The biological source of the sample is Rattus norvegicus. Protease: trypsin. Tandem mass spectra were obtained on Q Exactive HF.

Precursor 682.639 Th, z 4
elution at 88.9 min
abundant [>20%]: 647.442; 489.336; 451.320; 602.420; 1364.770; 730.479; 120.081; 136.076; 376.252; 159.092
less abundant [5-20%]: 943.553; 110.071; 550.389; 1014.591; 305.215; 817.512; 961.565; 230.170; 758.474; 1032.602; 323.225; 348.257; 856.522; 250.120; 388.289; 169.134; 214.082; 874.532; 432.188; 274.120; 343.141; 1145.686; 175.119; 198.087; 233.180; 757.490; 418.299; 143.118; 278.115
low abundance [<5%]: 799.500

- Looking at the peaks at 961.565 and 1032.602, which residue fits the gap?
  Peak-to-peak difference 71.037; matches alanine (A), residue mass 71.037.

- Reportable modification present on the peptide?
  Yes. On the peptide: a TMTpro tag on the N-terminus and a TMTpro tag on K20.

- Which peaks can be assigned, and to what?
  451.32 y1 +K[TMTpro]
550.39 y2 +V
647.44 y3 +P
376.25 b1 +[TMTpro]-A
489.34 b2 +I
602.42 b3 +I
730.48 b4 +Q
817.51 b5 +S
874.53 b6 +G
961.57 b7 +S
1032.60 b8 +A
1145.69 b9 +L
757.49 y4-H2O
758.47 y4-NH3
799.50 b5-H2O
856.52 b6-H2O
943.55 b7-H2O
1014.59 b8-H2O
348.26 a1
250.12 NY-CO internal
274.12 SW internal
278.12 NY internal
432.19 SSWA internal
136.08 imm(Y)
159.09 imm(W)
305.22 whole tag

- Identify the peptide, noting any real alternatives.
  [TMTpro]-AIIQSGSALSSWAVNYQPVK[TMTpro], probability 0.99